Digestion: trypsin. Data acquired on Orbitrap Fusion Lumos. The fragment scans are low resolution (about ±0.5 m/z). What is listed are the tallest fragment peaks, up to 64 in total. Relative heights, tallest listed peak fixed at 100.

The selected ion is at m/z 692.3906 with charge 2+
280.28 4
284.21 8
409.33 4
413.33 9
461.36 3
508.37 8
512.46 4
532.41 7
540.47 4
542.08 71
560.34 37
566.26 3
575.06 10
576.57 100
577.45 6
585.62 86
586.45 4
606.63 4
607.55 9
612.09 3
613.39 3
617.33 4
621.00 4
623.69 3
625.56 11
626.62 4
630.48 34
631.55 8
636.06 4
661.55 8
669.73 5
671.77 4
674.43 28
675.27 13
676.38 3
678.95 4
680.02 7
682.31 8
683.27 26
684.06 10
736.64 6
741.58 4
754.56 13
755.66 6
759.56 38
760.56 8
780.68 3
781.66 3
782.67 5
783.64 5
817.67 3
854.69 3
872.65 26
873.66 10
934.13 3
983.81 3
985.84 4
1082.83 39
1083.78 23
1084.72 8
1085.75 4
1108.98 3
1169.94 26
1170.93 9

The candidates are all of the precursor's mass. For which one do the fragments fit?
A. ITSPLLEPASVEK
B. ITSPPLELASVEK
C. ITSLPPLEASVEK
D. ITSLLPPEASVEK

A. The counts of b and y ions that match are 13 for A, 7 for B, 8 for C and 8 for D.

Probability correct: 0.99
Ions assigned: y11-H2O 2+ = 576.57, y11 2+ = 585.62, y10 2+ = 542.08, y10 = 1082.83, y7 = 759.56, y6 = 630.48, y8 = 872.65, y11 = 1169.94, y10 isotope = 1083.78, b7 = 754.56, b6 = 625.56, y8 isotope = 873.66, b6-H2O = 607.55, y11 isotope = 1170.93, y7 isotope = 760.56, b3-H2O = 284.21, y6 isotope = 631.55, b7-H2O = 736.64, b7 isotope = 755.66, b6 isotope = 626.62, y12 2+ = 636.06, y9 = 985.84, b5 = 512.46, y7-H2O = 741.58, y8-H2O = 854.69, y6-NH3 = 613.39